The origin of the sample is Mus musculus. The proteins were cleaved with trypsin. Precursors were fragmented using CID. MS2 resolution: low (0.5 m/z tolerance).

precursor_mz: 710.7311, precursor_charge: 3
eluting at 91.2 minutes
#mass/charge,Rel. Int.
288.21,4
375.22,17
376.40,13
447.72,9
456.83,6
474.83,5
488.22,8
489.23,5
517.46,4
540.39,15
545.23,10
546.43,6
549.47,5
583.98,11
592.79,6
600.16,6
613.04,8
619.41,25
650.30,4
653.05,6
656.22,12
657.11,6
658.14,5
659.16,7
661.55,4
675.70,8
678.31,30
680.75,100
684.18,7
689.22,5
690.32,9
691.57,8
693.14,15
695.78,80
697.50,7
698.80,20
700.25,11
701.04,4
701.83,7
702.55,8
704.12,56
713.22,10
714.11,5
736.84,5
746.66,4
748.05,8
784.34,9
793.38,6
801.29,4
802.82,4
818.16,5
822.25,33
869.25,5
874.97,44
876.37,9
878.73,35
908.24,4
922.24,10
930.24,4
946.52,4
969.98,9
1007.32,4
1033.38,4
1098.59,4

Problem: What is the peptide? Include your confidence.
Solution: [TMT6plex]-LQEIPSSISAGC[Carbamidomethyl]LGLSLR (99%)

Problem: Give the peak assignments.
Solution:
  288.21 y2
  375.22 y3
  488.22 y4
  517.46 y10++
  545.23 y5
  583.98 b9-H2O++
  592.79 b9++
  600.16 b3
  619.41 b10-H2O++
  700.25 y14-H2O++
  713.22 b4
  714.11 b4 iso1
  736.84 b12++
  784.34 b13-H2O++
  822.25 b14++
  878.73 b15++
  922.24 b16++
  946.52 y9
  1033.38 y10